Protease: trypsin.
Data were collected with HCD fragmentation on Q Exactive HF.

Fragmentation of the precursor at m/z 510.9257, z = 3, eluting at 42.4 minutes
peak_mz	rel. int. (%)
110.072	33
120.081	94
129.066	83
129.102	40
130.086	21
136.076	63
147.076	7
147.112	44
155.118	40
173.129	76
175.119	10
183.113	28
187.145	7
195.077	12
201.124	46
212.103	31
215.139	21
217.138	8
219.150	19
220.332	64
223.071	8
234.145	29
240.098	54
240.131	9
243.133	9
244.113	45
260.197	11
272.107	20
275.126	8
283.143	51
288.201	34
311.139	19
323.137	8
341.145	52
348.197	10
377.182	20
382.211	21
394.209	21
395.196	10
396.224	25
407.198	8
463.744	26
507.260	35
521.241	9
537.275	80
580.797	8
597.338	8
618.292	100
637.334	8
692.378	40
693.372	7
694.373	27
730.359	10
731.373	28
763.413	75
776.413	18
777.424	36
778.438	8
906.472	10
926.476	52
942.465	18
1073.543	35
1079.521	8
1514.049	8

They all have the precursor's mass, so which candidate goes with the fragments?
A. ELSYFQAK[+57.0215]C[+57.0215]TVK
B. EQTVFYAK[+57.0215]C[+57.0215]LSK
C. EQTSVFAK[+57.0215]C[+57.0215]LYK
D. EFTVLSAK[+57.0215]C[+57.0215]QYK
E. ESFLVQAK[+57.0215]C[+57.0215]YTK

It's B: EQTVFYAK[+57.0215]C[+57.0215]LSK. For the b and y ions, the match counts are 6 for A, 11 for B, 2 for C, 1 for D and 1 for E.

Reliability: 0.90
Annotation: 147.11 -> y(1) +K, 234.15 -> y(2) +S, 507.26 -> y(4) +C[+57.0215]L, 692.38 -> y(5) +K[+57.0215], 763.41 -> y(6) +A, 382.21 -> y(6)++, 926.48 -> y(7) +Y, 463.74 -> y(7)++, 1073.54 -> y(8) +F, 537.28 -> y(8)++, 637.33 -> y(10)++ +TV, 129.10 -> y(1)-H2O, 130.09 -> y(1)-NH3, 240.10 -> b(2)-H2O, 341.15 -> b(3)-H2O, 120.08 -> immonium F, 136.08 -> immonium Y